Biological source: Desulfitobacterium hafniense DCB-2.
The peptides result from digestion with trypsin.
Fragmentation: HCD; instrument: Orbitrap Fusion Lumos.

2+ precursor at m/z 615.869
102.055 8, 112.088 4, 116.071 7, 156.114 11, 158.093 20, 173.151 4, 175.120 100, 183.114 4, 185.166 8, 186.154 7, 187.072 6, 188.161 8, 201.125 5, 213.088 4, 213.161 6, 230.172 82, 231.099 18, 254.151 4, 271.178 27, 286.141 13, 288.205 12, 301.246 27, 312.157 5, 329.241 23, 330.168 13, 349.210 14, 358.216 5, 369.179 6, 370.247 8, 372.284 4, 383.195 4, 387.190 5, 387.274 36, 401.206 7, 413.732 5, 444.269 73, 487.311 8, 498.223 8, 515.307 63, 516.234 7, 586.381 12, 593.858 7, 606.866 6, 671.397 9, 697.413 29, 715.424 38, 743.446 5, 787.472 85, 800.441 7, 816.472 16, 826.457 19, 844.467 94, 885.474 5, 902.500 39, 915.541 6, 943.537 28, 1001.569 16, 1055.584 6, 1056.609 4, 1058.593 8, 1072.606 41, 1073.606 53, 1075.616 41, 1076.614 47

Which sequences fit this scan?
1. (+229.16)-VDAVTEVLR: 0.99

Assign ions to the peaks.
| m/z | ion |
|---|---|
| 102.055 | immonium E |
| 112.088 | immonium R-NH3 |
| 158.093 | y(1)-NH3 |
| 175.120 | y(1) |
| 183.114 | int(VT-H2O) |
| 185.166 | int(VL-CO) |
| 187.072 | int(DA) |
| 201.125 | int(VT) |
| 213.088 | int(TE-H2O) |
| 213.161 | int(VL) |
| 230.172 | whole tag |
| 231.099 | int(TE) |
| 271.178 | y(2)-NH3 |
| 286.141 | int(DAV) |
| 288.205 | y(2) |
| 301.246 | a(1) |
| 312.157 | int(VTE-H2O) |
| 329.241 | b(1) |
| 330.168 | int(VTE) |
| 370.247 | y(3)-NH3 |
| 387.190 | int(DAVT) |
| 387.274 | y(3) |
| 401.206 | int(AVTE) |
| 444.269 | b(2) |
| 487.311 | a(3) |
| 515.307 | b(3) |
| 606.866 | prec-H2O²⁺ |
| 697.413 | b(5)-H2O |
| 715.424 | b(5) |
| 787.472 | y(7) |
| 816.472 | a(6) |
| 826.457 | b(6)-H2O |
| 844.467 | b(6) |
| 885.474 | y(8)-NH3 |
| 902.500 | y(8) |
| 915.541 | a(7) |
| 943.537 | b(7) |